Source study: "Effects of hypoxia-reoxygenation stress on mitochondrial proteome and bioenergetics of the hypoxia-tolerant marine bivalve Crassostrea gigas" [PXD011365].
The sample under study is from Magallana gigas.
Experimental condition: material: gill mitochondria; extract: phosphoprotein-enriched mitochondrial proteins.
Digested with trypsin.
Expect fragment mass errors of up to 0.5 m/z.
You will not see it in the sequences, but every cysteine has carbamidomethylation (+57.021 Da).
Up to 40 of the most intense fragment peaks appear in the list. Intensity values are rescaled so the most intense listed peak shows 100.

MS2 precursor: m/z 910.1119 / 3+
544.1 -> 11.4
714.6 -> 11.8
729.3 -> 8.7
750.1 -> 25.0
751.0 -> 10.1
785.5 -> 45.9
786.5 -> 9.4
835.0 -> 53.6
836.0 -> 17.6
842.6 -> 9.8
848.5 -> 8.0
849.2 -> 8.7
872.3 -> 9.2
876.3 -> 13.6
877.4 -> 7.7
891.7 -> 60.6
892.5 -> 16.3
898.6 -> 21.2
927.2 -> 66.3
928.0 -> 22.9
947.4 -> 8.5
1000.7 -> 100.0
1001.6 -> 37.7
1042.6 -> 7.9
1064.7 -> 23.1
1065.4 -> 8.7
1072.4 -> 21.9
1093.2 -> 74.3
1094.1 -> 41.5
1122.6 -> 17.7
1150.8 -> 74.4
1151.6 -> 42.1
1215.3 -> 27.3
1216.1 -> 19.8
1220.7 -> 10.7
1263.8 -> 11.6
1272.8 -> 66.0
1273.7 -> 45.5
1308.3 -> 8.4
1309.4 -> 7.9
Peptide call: LADEDGQFALVAACAAGGIGHGMIVER
Estimated probability: 0.99
PTMs: only the fixed ones | Elemental formula: C116H186N34O38S2 | Mass error: +1.1 ppm | Intensity explained: 67% | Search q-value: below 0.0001 | Observed mass: 2727.314 Da
Peak annotations:
* 544.1 = b5
* 714.6 = y14++
* 729.3 = b7
* 750.1 = y15++
* 785.5 = y16++
* 835.0 = y17++
* 876.3 = b8
* 877.4 = b8 isotope
* 891.7 = y18++
* 898.6 = y8
* 927.2 = y19++
* 947.4 = b9
* 1000.7 = y20++
* 1042.6 = b10-H2O
* 1064.7 = y21++
* 1093.2 = y22++
* 1150.8 = y23++
* 1215.3 = y24++
* 1263.8 = y25-H2O++
* 1272.8 = y25++
* 1308.3 = y26++